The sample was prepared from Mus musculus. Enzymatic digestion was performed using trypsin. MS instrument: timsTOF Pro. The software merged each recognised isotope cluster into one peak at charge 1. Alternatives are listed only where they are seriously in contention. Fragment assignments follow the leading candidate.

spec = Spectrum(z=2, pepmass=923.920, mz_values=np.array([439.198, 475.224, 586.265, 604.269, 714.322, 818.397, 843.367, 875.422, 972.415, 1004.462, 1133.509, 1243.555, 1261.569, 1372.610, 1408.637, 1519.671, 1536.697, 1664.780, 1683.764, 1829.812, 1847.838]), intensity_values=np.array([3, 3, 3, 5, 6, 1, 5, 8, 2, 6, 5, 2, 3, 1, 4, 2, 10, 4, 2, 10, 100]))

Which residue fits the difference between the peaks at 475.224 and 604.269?
Difference 129.045, in line with glutamate (E) (residue mass 129.043).

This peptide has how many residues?
Number of residues: 14.

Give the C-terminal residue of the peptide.
The residue is arginine (R).

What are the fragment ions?
439.198 b3+ | 475.224 y4+ | 586.265 b4+ | 604.269 y5+ | 714.322 b5+ | 818.397 y6+ | 843.367 b6+ | 875.422 y7+ | 972.415 b7+ | 1004.462 y8+ | 1133.509 y9+ | 1243.555 b9+ | 1261.569 y10+ | 1372.610 b10+ | 1408.637 y11+ | 1519.671 y12-NH3+ | 1536.697 y12+ | 1683.764 y13+

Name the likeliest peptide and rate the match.
1. YFQFQEEGK(hib)EGENR (probable)

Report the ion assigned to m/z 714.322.
mz=714.322; ion=b5+; description=the first 5 residues (YFQFQ), charge 1+

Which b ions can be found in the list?
b3, b4, b5, b6, b7, b9 and b10.